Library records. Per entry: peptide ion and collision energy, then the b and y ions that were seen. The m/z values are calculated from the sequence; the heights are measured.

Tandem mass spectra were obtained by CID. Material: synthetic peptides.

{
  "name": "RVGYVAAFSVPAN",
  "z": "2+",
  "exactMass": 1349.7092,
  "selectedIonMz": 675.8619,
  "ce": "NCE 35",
  "mz": [1050.573, 301.151, 864.473, 717.404, 634.320, 951.505, 609.835, 400.219, 487.251, 525.790, 574.317, 575.330, 646.367, 476.262, 705.357],
  "height": [100, 45, 8, 6, 4, 4, 3, 2, 2, 2, 2, 2, 2, 1, 1],
  "assignment": ["b10", "y3", "b8", "b7", "y6", "b9", "b12^2", "y4", "y5", "b10^2", "b11^2", "b5", "b6", "b4", "y7"]
}

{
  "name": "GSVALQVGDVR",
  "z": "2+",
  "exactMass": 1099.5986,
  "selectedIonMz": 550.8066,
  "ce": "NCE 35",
  "mz": [446.236, 673.363, 655.377, 545.304, 786.447, 274.187, 428.250, 389.214, 857.484, 712.399, 315.166, 478.780, 827.426, 926.494, 175.119, 244.129, 429.246, 522.296, 393.727, 956.552],
  "height": [100, 89, 66, 49, 44, 41, 39, 36, 31, 29, 24, 19, 18, 15, 8, 8, 8, 4, 3, 1],
  "assignment": ["y4", "y6", "b7", "y5", "y7", "y2", "b5", "y3", "y8", "b8", "b4", "y9^2", "b9", "b10", "y1", "b3", "y8^2", "y10^2", "y7^2", "y9"]
}

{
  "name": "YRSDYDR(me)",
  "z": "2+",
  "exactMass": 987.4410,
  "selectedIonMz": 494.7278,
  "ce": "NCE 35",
  "mz": [800.321, 467.225, 522.231, 189.135, 669.284, 407.204, 685.294, 320.172, 304.162, 400.664, 582.252, 413.196, 261.619, 343.151],
  "height": [100, 83, 73, 47, 37, 13, 9, 8, 7, 5, 5, 4, 3, 1],
  "assignment": ["b6", "y3", "b4", "y1", "y5", "b3", "b5", "b2", "y2", "b6^2", "y4", "y6^2", "b4^2", "b5^2"]
}

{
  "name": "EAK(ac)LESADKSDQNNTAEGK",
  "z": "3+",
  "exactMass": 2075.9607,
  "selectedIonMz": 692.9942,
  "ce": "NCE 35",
  "mz": [853.895, 733.348, 797.353, 732.832, 596.284, 653.797, 861.406, 371.193, 619.305, 938.948, 505.262, 333.177, 404.214, 937.424, 976.433, 1063.465, 204.134, 431.207, 484.277, 488.720, 532.236, 608.788, 613.319, 837.384, 672.818],
  "height": [100, 71, 57, 48, 14, 8, 7, 6, 5, 5, 4, 3, 3, 3, 3, 3, 2, 2, 2, 2, 2, 2, 2, 2, 1],
  "assignment": ["y16^2", "y7", "y15^2", "y14^2", "y11^2", "y12^2", "y8", "b3", "y6", "y17^2", "y5", "y3", "y4", "b17^2", "y9", "y10", "y2", "y8^2", "b4", "y9^2", "y10^2", "b11^2", "b5", "b15^2", "b12^2"]
}

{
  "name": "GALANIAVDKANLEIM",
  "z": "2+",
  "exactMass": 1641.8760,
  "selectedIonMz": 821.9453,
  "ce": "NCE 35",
  "mz": [747.420, 690.349, 793.435, 1380.748, 1251.706, 1103.577, 710.420, 933.471, 1138.621, 1024.579, 626.356, 1032.539, 540.314, 263.142, 569.814, 392.185, 427.230, 953.541, 505.269, 611.351, 619.312, 825.446, 1216.661, 313.187, 1330.703],
  "height": [100, 71, 30, 26, 25, 15, 12, 11, 11, 9, 8, 8, 7, 6, 5, 4, 4, 4, 3, 3, 3, 2, 2, 1, 1],
  "assignment": ["b15^2", "y6", "y15^2", "b14", "b13", "y10", "b8", "y8", "b12", "b11", "b13^2", "y9", "b6", "y2", "b12^2", "y3", "b5", "b10", "y4", "b7", "y5", "b9", "y11", "b4", "y12"]
}

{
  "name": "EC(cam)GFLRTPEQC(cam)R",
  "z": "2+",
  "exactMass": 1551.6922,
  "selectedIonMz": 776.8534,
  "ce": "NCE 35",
  "mz": [712.332, 689.304, 1090.499, 463.208, 790.351, 632.317, 763.356, 864.403, 1218.557, 1378.588, 335.150, 473.730, 530.272, 603.806, 607.254, 961.456, 290.081, 494.170, 592.251],
  "height": [100, 29, 23, 22, 18, 9, 9, 6, 5, 4, 3, 2, 2, 2, 2, 2, 1, 1, 1],
  "assignment": ["y11^2", "y5", "b9", "y3", "y6", "y10^2", "b6", "b7", "b10", "b11", "y2", "y7^2", "y8^2", "y9^2", "b5", "b8", "b2", "b4", "y4"]
}

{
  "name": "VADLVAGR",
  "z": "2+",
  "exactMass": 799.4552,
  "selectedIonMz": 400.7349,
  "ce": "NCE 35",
  "mz": [630.357, 303.178, 498.292, 171.113, 286.140, 515.330, 232.140, 569.329, 701.394, 175.119, 201.627, 315.682, 626.351],
  "height": [100, 69, 40, 35, 35, 23, 19, 12, 10, 6, 2, 2, 1],
  "assignment": ["y6", "y3", "b5", "b2", "b3", "y5", "y2", "b6", "y7", "y1", "y4^2", "y6^2", "b7"]
}

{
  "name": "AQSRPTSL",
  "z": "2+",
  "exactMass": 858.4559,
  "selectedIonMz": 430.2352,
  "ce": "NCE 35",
  "mz": [660.367, 200.103, 364.688, 417.234, 443.236, 219.134, 394.717, 573.336, 641.337, 728.369, 287.135, 132.102],
  "height": [100, 34, 23, 19, 19, 9, 9, 9, 9, 9, 4, 2],
  "assignment": ["y6", "b2", "b7^2", "y4", "b4", "y2", "y7^2", "y5", "b6", "b7", "b3", "y1"]
}

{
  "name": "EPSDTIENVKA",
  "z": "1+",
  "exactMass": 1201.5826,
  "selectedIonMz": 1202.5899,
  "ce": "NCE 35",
  "mz": [1073.547, 985.447, 774.436, 976.495, 1113.542, 643.293, 560.304, 431.261, 886.379, 772.336, 889.463, 673.388],
  "height": [100, 44, 37, 30, 21, 17, 14, 10, 10, 8, 7, 3],
  "assignment": ["y10", "b9", "y7", "y9", "b10", "b6", "y5", "y4", "b8", "b7", "y8", "y6"]
}